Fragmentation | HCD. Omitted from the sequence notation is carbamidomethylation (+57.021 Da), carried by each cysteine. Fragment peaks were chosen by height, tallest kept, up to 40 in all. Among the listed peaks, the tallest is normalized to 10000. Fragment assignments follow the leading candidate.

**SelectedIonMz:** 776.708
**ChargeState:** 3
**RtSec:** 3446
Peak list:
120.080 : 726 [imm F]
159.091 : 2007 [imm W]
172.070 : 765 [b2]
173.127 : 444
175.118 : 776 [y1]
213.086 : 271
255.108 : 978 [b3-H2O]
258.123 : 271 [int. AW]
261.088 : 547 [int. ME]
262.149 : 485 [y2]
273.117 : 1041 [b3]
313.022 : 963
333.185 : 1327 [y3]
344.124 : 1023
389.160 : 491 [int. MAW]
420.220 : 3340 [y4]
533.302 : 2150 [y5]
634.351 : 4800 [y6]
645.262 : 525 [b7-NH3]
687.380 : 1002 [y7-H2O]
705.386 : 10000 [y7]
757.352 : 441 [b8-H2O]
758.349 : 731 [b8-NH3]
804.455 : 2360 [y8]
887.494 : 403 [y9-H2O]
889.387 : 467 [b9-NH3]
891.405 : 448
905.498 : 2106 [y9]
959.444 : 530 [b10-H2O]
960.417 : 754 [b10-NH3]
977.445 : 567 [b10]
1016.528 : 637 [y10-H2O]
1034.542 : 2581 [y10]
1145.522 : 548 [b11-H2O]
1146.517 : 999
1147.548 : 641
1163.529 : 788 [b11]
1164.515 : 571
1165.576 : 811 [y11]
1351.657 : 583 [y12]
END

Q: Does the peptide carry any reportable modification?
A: No reportable modification.

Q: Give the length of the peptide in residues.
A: Residues: 22.

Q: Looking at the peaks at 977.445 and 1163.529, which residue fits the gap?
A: The gap amounts to 186.084; the matching residue is tryptophan (W) at residue mass 186.079.

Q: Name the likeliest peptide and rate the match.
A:
* GNTFGGQIMAWMETVATISASR - 0.99